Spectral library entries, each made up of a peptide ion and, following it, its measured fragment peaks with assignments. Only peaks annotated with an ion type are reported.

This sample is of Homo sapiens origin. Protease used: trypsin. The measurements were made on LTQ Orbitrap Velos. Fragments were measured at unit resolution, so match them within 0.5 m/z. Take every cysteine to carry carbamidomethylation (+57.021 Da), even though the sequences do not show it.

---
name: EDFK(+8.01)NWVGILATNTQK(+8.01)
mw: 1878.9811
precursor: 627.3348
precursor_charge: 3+
mz: [468.36,498.25,549.32,599.31,605.69,670.34,691.94,765.43,783.42,863.52,896.46,935.50,953.49,966.41,984.43,1079.53,1097.48]
rel_int: [15.5,28.5,69.2,82.2,98.1,100.0,30.7,37.9,59.9,20.4,24.5,12.0,24.6,16.9,21.6,18.2,23.0]
assignment: ["y9-18^2","y4","b9^2","y5","b10^2","y6","b12^2","y7-18","y7","b15^2","y8","y9-18","y9","b8-18","b8","b9-18","b9"]
ID confidence: very high, 99%

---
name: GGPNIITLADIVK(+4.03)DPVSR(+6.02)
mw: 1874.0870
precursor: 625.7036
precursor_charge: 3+
mz: [326.19,439.20,464.29,587.72,662.40,718.94,775.47,832.51,837.62,848.44]
rel_int: [4.7,12.0,4.6,56.0,24.6,100.0,10.5,7.8,5.8,8.1]
assignment: ["b4","b5","y4","y16^3","y12^2","y13^2","y14^2","y15^2","b9","b17^2"]
ID confidence: very high, 99%

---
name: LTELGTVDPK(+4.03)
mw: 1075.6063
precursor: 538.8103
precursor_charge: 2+
mz: [215.14,248.20,326.20,344.19,429.33,457.28,620.35,696.41,714.45,733.43,811.41,829.41,862.45]
rel_int: [22.5,50.3,20.7,20.4,16.5,37.7,95.0,17.1,31.5,44.3,29.6,100.0,84.2]
assignment: ["b2","y2","b3-18","b3","a4","b4","y6","b7-18","b7","y7","b8-18","b8","y8"]
ID confidence: very high, 99%

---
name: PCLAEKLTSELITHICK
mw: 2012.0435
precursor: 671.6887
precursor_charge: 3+
mz: [307.10,524.76,557.29,565.17,622.01,658.37,659.38,722.21,771.37,772.43,786.63,812.58,869.63,878.71,884.45,934.17,958.67]
rel_int: [17.0,28.8,32.2,18.6,38.4,75.0,32.3,21.4,52.2,24.2,24.5,34.7,20.3,100.0,26.0,28.5,46.9]
assignment: ["y2","y13^3","y4","b10^2","b11^2","y5","y5 13C","y12^2","y6","y6 13C","y13^2","b7","y15-18^2","y15^2","y7","b16^2","y16^2"]
ID confidence: very high, 99%

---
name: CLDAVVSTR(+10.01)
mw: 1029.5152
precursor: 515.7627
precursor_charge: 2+
mz: [246.13,274.12,373.22,389.18,472.29,506.99,559.26,571.30,642.39,757.41]
rel_int: [10.7,5.8,8.8,7.1,19.2,100.0,7.3,12.2,7.8,27.7]
assignment: ["a2","b2","y3","b3","y4","parent-18^2","b5","y5","y6","y7"]
ID confidence: very high, 98%